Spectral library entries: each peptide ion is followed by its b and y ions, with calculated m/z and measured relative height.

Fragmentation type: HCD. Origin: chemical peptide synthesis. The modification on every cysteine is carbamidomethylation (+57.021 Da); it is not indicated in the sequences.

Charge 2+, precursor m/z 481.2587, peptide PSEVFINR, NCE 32
175.119 12 y1
185.092 17 b2
289.162 6 y2
314.135 17 b3
402.246 11 y3
413.203 5 b4
549.314 41 y4
560.271 1 b5
648.383 36 y5
777.425 43 y6
864.457 100 y7

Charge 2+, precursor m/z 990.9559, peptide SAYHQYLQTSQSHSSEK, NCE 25
459.199 2 b4
587.257 2 b5
750.321 2 b6
830.390 5 y14²⁺
863.405 2 b7
889.401 1 y8
911.921 3 y15²⁺
917.903 3 b16²⁺
991.463 100 b8
1118.507 2 y10
1231.591 2 y11
1394.634 3 b12
1522.713 1 y13

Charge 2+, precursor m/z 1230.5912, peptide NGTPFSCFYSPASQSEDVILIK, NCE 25
147.113 4 y1
172.072 2 b2
260.197 9 y2
273.119 9 b3
373.281 21 y3
486.365 9 y4
517.241 5 b5
585.433 5 y5
604.273 3 b6
650.361 1 y12²⁺
700.460 4 y6
764.303 4 b7
829.503 2 y7
911.372 6 b8
916.535 10 y8
972.475 2 y17²⁺
1044.594 3 y9
1074.435 12 b9
1094.535 100 y19²⁺
1131.626 10 y10
1145.059 7 y20²⁺
1161.467 14 b10
1173.570 3 y21²⁺
1202.663 2 y11
1299.715 71 y12
1329.557 3 b12
1386.747 52 y13
1416.589 1 b13
1544.647 2 b14
1549.811 21 y14
1696.879 12 y15
1856.910 8 y16
1943.942 7 y17
1974.817 2 b18

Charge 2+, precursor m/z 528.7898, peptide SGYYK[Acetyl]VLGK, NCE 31
145.061 13 b2
147.113 7 y1
204.134 39 y2
308.124 21 b3
317.218 32 y3
375.231 12 y6²⁺
416.287 27 y4
456.763 21 y7²⁺
471.187 2 b4
485.274 1 y8²⁺
586.392 61 y5
641.293 6 b5
740.361 4 b6
749.456 100 y6
912.519 21 y7
969.540 11 y8

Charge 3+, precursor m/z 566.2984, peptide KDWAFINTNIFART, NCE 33
120.066 3 y1
244.129 6 b2
247.640 3 y4²⁺
276.167 6 y2
304.182 2 y5²⁺
347.204 37 y3
430.208 4 b3
438.224 2 b7²⁺
488.748 5 b8²⁺
494.272 100 y4
501.246 16 b4
602.311 3 b10²⁺
607.356 31 y5
648.314 38 b5
721.399 19 y6
761.398 18 b6
822.447 9 y7
875.441 8 b7
936.490 5 y8
976.489 2 b8
1090.532 5 b9